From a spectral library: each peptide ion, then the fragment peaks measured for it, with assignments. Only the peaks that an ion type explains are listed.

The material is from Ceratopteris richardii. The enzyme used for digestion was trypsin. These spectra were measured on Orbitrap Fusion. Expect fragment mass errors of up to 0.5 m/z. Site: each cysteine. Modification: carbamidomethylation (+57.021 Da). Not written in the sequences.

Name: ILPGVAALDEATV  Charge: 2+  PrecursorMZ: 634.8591
452.11 / 0.13 a5+
480.11 / 0.31 b5+
533.98 / 0.63 y5+
551.27 / 0.17 b6+
622.16 / 0.51 b7+
625.78 / 1.00 precursor-H2O++
647.15 / 0.30 y6+
718.14 / 0.22 y7+
735.28 / 0.57 b8+
736.24 / 0.31 b8+ isotope
789.18 / 0.54 y8+
790.26 / 0.19 y8+ isotope
1042.38 / 0.16 y11+
1050.38 / 0.38 b11+
1051.37 / 0.13 b11+ isotope
Posterior probability: 0.98

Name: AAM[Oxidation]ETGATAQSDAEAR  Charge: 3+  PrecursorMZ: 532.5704
324.54 / 0.27 y6++ or b7++
419.02 / 0.29 b4+
446.16 / 0.36 y4+
475.03 / 1.00 y9++ or b10++
517.96 / 0.88 b11++
647.91 / 0.67 y6+ or b7+
757.99 / 0.29 y7-H2O+
Posterior probability: 0.95

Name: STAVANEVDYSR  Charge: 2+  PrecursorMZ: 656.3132
242.00 / 0.17 b3-H2O+
260.05 / 0.07 b3+
262.06 / 0.15 y2+
331.10 / 0.07 a4+
359.26 / 0.19 b4+
425.10 / 0.16 y3+
430.15 / 0.12 b5+
527.15 / 0.09 b6-NH3+ or y9++
540.21 / 0.46 y4+
562.52 / 0.08 y10++
639.29 / 0.66 y5+
640.20 / 0.26 y5+ isotope
647.42 / 1.00 precursor-H2O++
755.35 / 0.11 b8-NH3+
756.31 / 0.07 b8-NH3+ isotope
768.36 / 0.14 y6+
772.21 / 0.15 b8+
882.40 / 0.53 y7+
883.41 / 0.31 y7+ isotope
887.36 / 0.15 b9+
888.26 / 0.07 b9+ isotope
953.38 / 0.59 y8+
954.37 / 0.34 y8+ isotope
1050.55 / 0.13 b10+
1052.60 / 0.13 y9+
1123.40 / 0.09 y10+
1137.43 / 0.08 b11+
Posterior probability: 0.99